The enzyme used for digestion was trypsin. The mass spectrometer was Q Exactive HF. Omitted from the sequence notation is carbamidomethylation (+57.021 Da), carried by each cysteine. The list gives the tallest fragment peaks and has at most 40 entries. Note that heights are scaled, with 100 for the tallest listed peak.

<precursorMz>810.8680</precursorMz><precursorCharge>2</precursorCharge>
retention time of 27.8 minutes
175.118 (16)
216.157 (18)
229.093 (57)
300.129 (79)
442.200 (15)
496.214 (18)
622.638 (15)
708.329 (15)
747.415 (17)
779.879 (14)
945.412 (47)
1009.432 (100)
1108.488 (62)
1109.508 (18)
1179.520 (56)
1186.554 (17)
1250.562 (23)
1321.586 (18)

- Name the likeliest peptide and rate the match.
  NNAAAAVGEDGM[+15.9949]ETVR
Confidence in the match: confident

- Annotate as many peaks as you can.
  1009.432 (y9); 300.129 (b3); 1108.488 (y10); 229.093 (b2); 1179.520 (y11); 1250.562 (y12); 1321.586 (y13); 496.214 (b6-NH3); 175.118 (y1); 442.200 (b5); 708.329 (y6)

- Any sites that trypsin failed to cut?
  Missed sites: 0.

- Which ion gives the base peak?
  Ion y9 is the peak at m/z 1009.432: the last 9 residues (GEDGMETVR), charge 1+.

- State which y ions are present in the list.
  y1, y6, y9, y10, y11, y12 and y13.

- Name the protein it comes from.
  Carboxylesterase type B domain-containing protein (100121165, A0A7M7G691), residues 173 to 188.